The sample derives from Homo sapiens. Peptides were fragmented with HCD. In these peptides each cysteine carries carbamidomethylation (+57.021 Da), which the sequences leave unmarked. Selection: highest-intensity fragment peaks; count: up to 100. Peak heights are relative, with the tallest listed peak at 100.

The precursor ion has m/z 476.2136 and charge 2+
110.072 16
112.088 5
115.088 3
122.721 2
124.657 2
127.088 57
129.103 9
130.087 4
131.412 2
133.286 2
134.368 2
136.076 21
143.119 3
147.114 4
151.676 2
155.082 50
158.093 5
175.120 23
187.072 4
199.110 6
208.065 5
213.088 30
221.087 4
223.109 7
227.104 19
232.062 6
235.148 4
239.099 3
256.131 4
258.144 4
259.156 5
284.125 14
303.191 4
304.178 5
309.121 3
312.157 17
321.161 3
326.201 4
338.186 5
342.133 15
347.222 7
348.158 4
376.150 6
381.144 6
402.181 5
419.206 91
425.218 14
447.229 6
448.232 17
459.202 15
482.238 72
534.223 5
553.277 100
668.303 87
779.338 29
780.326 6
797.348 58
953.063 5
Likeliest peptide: GPEDAGSYR, 99%
PTMs: none
Calculated monoisotopic mass: 950.4094 Da
From protein: Izumo sperm-egg fusion protein 1 (IZUMO1, Q8IYV9)
Residues: 224-232
Protein's organism: Homo sapiens
Neutral mass: 950.413 Da
Marked peaks: [(112.088, "imm R-17"), (127.088, "a2"), (136.076, "imm Y"), (155.082, "b2"), (158.093, "y1-17"), (175.120, "y1"), (187.072, "DA internal"), (199.110, "PE-28 internal"), (227.104, "PE internal"), (256.131, "a3"), (284.125, "b3"), (321.161, "y2-17"), (338.186, "y2"), (342.133, "PED internal"), (381.144, "b4-18"), (425.218, "y3"), (482.238, "y4"), (553.277, "y5"), (668.303, "y6"), (779.338, "y7-18"), (780.326, "y7-17"), (797.348, "y7")]